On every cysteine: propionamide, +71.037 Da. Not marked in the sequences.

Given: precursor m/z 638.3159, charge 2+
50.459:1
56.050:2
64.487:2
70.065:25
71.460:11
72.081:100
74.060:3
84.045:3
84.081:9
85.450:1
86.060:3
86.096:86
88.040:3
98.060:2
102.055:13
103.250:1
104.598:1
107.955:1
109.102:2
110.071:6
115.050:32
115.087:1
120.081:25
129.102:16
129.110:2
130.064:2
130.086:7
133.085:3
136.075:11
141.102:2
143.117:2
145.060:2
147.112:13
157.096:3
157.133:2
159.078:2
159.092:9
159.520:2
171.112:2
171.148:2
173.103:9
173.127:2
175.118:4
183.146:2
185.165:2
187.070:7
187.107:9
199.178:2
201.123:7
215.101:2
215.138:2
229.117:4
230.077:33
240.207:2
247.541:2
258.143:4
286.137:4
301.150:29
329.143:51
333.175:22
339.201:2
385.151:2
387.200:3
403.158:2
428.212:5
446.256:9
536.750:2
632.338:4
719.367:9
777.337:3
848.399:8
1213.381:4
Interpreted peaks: y1 +K = 147.112, y3 +GE = 333.175, y4 +I = 446.256, y5 +W = 632.338, y6 +S = 719.367, y7 +E = 848.399, b1 +(+43.01)-A = 115.050, b2 +D = 230.077, b3 +V = 329.143, b4 +V = 428.212, y1-H2O = 129.102, y1-NH3 = 130.086, y2-H2O = 258.143, a3 = 301.150, int. IG-CO = 143.117, int. IG = 171.112, int. GE = 187.070, int. DV-CO = 187.107, int. VE-CO = 201.123, int. DV = 215.101, int. VE = 229.117, int. ESW-H2O = 385.151, int. SWI = 387.200, int. ESW = 403.158, immonium V = 72.081, immonium E-H2O = 84.045, immonium K-NH3 = 84.081, immonium L/I = 86.096, immonium D = 88.040, immonium E = 102.055, immonium W = 159.092
Top hit: (+43.01)-ADVVESWIGEK, probability 90%
Elemental formula: C56H86N14O20
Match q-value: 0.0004
Measured neutral mass: 1274.617 Da
Residues the ladder does not order: G9-E10

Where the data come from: Sample: Homo sapiens. Sample details: strain: SH-SY5Y; material: cell lysate tryptic digest (pooled, untreated cells); treatment: tyrosinase conversion; dose: tyrosinase:peptide 1:1. Digestion of the proteins employed trypsin. Instrument = Q Exactive.